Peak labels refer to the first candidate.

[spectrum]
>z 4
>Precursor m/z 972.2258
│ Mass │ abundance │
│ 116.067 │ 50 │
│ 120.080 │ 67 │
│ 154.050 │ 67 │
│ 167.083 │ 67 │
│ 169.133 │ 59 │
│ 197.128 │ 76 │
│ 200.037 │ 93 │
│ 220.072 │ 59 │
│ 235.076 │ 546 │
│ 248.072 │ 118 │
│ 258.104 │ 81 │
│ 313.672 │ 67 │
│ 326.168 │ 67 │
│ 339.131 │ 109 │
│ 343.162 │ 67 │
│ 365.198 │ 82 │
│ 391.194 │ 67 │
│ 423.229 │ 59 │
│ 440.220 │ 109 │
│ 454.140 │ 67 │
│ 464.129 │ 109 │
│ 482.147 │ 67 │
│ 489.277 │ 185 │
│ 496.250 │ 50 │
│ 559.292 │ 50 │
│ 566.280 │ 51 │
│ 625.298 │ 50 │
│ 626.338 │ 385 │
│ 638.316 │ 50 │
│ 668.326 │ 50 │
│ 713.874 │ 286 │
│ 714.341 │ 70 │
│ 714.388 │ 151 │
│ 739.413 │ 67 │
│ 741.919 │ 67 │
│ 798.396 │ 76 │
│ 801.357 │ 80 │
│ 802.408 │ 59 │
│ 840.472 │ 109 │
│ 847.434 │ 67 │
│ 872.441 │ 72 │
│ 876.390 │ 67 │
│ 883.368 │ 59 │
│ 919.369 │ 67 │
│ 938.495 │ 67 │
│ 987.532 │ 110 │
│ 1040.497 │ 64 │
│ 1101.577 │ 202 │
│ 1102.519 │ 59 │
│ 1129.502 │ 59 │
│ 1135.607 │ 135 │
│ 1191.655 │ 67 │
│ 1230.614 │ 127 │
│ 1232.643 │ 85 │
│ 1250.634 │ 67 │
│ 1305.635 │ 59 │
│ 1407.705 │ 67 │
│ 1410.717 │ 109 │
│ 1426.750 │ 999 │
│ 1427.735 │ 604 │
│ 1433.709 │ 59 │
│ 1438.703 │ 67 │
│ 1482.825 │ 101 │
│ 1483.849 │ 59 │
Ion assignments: {"y5": 489.277, "y6 +H": 626.338, "y6^2": 313.672, "y7 +I": 739.413, "y8 +T": 840.472, "y9 +F": 987.532, "y10 +N": 1101.577, "y11 +E": 1230.614, "y13 +PV": 1426.750, "y13^2": 713.874, "y33^3": 1135.607, "b2 +SM[Oxidation]": 235.076, "b4 +SC[Carbamidomethyl]": 482.147, "b4-H2O": 464.129, "b9-H2O": 919.369, "a4": 454.140, "VP-CO internal": 169.133, "VP internal": 197.128, "SC[Carbamidomethyl] internal": 248.072, "VEN internal": 343.162, "immonium F": 120.080}
Top candidate: SM[Oxidation]SC[Carbamidomethyl]PSTGLTEDVLTHIGNVASSVPVENFTIHGGLSR (90%)
Modified residues: oxidation on M2 and carbamidomethylation on C4 | Chemical formula: C164H265N47O58S2 | Error: +1.7 ppm | Matched intensity: 52% | Bond coverage: 10 of 36 | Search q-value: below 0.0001

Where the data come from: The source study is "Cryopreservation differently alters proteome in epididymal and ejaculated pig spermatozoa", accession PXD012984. Species sampled: Sus scrofa domesticus. Experimental condition: material: spermatozoa. For digestion, trypsin was used. Tandem mass spectra were obtained on TripleTOF 5600.